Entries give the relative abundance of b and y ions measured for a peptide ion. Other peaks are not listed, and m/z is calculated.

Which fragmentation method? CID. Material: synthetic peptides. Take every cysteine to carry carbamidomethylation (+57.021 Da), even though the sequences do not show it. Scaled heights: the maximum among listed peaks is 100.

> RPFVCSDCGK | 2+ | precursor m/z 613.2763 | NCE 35
204.134 5 y2
254.161 6 b2
283.616 1 y5++
330.668 1 b5++
364.165 61 y3
374.184 1 b6++
401.230 3 b3
413.165 1 y7++
431.697 1 b7++
479.192 3 y4
486.699 1 y8++
500.298 12 b4
535.226 2 y9++
540.224 1 b9++
566.224 6 y5
660.329 8 b5
726.255 8 y6
747.361 4 b6
825.323 4 y7
862.388 100 b7
972.391 7 y8
1022.418 13 b8
1069.444 14 y9
1079.440 18 b9

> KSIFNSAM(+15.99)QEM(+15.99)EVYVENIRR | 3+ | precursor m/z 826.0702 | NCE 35
279.677 10 y4++
329.218 5 b3
331.220 2 y2
339.184 3 b6++
344.198 2 y5++
393.733 1 y6++
444.304 2 y3
448.221 3 b8++
475.264 8 y7++
476.287 10 b4
512.250 3 b9++
524.799 20 y8++
558.347 4 y4
589.320 6 y9++
590.330 5 b5
650.289 3 b11++
662.838 26 y10++
677.362 7 b6
687.390 9 y5
727.359 16 y11++
748.399 13 b7
764.345 11 b13++
786.458 16 y6
791.388 31 y12++
864.906 18 y13++
895.410 5 b15++
895.434 5 b8
900.424 25 y14++
943.940 41 y15++
949.521 4 y7
959.932 6 b16++
1000.962 64 y16++
1023.493 4 b9
1048.590 7 y8
1073.495 4 b18++
1074.496 74 y17++
1151.546 16 b19++
1152.535 17 b10
1174.554 100 y19++
1177.632 7 y9
1299.571 2 b11
1324.668 3 y10
1428.613 1 b12
1453.710 1 y11
1527.682 1 b13
1581.769 1 y12
1918.856 1 b16

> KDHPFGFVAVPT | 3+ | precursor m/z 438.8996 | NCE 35
191.098 1 b3++
217.118 28 y2
244.129 1 b2
313.158 2 b5++
316.187 1 y3
341.669 1 b6++
381.188 3 b3
415.203 1 b7++
464.737 1 b8++
478.241 1 b4
486.292 1 y5
500.256 5 b9++
536.285 3 y10++
549.790 100 b10++
593.798 1 y11++
598.317 2 b11++
625.309 1 b5
633.361 1 y6
682.331 1 b6
690.382 1 y7
829.399 1 b7
928.468 1 b8
999.505 1 b9

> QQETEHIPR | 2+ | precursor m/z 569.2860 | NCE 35
175.119 6 y1
257.124 8 b2
272.172 100 y2
326.182 1 y5++
376.706 5 y6++
377.162 4 b6++
385.256 33 y3
386.167 9 b3
441.227 15 y7++
482.230 2 b8++
487.215 4 b4
505.257 11 y8++
522.315 33 y4
616.257 5 b5
651.357 10 y5
752.405 20 y6
753.316 12 b6
866.400 48 b7
881.448 36 y7
963.453 4 b8
1009.506 4 y8

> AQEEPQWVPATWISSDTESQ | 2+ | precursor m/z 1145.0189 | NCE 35
329.146 1 b3
363.151 1 y3
458.188 2 b4
464.199 1 y4
555.241 1 b5
579.226 1 y5
666.258 1 y6
683.299 1 b6
753.290 5 y7
866.374 3 y8
869.379 9 b7
968.447 86 b8
1052.453 7 y9
1065.500 1 b9
1136.537 1 b10
1153.501 1 y10
1224.538 1 y11
1237.585 7 b11
1321.591 100 y12
1420.659 13 y13
1423.664 5 b12
1536.748 7 b13
1606.738 1 y14
1623.780 1 b14
1710.812 1 b15
1734.797 1 y15
1825.839 1 b16
1831.850 7 y16
1926.887 1 b17
1960.892 1 y17

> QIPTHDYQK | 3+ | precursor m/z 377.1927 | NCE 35
138.089 1 y2++
219.621 1 y3++
275.171 2 y2
277.134 1 y4++
289.158 1 b5++
346.672 48 b6++
428.203 35 b7++
438.235 1 y3
501.256 5 y8++
553.262 100 y4
577.309 1 b5
690.321 14 y5
692.336 1 b6
791.368 3 y6
855.400 1 b7
888.421 1 y7
983.458 1 b8

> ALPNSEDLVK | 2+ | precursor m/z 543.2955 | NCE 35
185.128 2 b2
246.181 1 y2
282.181 1 b3
359.265 1 y3
396.224 1 b4
402.709 1 y7++
451.235 100 y8++
474.292 1 y4
483.256 1 b5
507.777 1 y9++
603.335 1 y5
612.299 1 b6
690.367 1 y6
727.326 1 b7
804.410 1 y7
840.410 1 b8
901.463 13 y8
939.478 1 b9

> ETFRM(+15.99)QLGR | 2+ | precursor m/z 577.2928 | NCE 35
175.119 9 y1
231.098 2 b2
232.140 10 y2
237.145 1 y4++
341.155 1 b5++
345.224 10 y3
378.166 1 b3
405.184 1 b6++
461.726 1 b7++
462.248 9 y7++
473.283 12 y4
490.237 3 b8++
512.771 100 y8++
534.267 17 b4
620.318 15 y5
681.302 8 b5
776.420 1 y6
809.361 4 b6
922.445 9 b7
923.488 3 y7
979.467 15 b8
1024.536 1 y8

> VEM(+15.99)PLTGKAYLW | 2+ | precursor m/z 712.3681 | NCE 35
205.097 7 y1
229.118 5 b2
318.181 27 y2
376.154 25 b3
472.250 1 b9++
473.206 1 b4
476.269 3 y8++
481.245 4 y3
524.795 3 y9++
552.282 6 y4
553.781 8 b10++
586.291 18 b5
598.313 67 y10++
610.323 56 b11++
662.834 6 y11++
680.377 29 y5
687.338 23 b6
737.398 31 y6
744.360 2 b7
838.446 21 y7
872.455 4 b8
943.492 10 b9
951.530 2 y8
1048.583 100 y9
1106.555 41 b10
1195.618 5 y10
1219.639 55 b11

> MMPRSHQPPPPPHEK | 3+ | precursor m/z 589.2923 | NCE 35
263.088 4 b2
276.155 5 y2
302.141 1 b5++
304.164 6 y5++
352.690 11 y6++
360.141 1 b3
401.216 17 y7++
413.214 1 y3
434.699 74 b7++
449.743 100 y8++
483.226 19 b8++
510.267 2 y4
516.242 5 b4
531.752 5 b9++
580.279 67 b10++
603.274 2 b5
607.320 7 y5
625.817 1 y11++
677.331 1 b12++
703.868 1 y12++
704.373 18 y6
740.333 17 b6
745.861 8 b13++
752.394 74 y13++
801.425 20 y7
810.382 8 b14++
817.915 3 y14++
868.392 77 b7
898.478 44 y8
965.444 1 b8
1026.537 1 y9
1062.497 1 b9

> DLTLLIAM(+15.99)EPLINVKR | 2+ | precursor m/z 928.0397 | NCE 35
303.214 2 y2
330.166 5 b3
402.282 3 y3
443.250 14 b4
516.325 23 y4
556.334 29 b5
558.316 2 y9++
593.834 4 y10++
629.409 9 y5
650.376 11 y11++
669.418 15 b6
706.918 14 y12++
740.455 10 b7
742.493 4 y6
763.460 14 y13++
813.984 7 y14++
839.546 88 y7
870.526 18 y15++
887.491 13 b8
968.589 41 y8
1016.533 13 b9
1113.586 1 b10
1115.624 40 y9
1186.661 100 y10
1226.670 4 b11
1299.745 49 y11
1339.754 6 b12
1412.829 14 y12
1453.797 1 b13
1525.913 2 y13
1552.865 6 b14
1626.961 1 y14
1680.960 1 b15

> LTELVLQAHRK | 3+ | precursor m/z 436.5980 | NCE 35
147.113 1 y1
152.111 4 y2++
215.139 17 b2
256.159 1 y4++
320.188 1 y5++
344.182 1 b3
376.730 5 y6++
426.264 10 y7++
440.273 1 y3
457.266 2 b4
482.806 19 y8++
503.290 1 b9++
547.327 100 y9++
556.334 2 b5
581.341 6 b10++
597.851 28 y10++
639.369 1 y5
669.418 1 b6
752.453 1 y6
797.477 1 b7
868.514 1 b8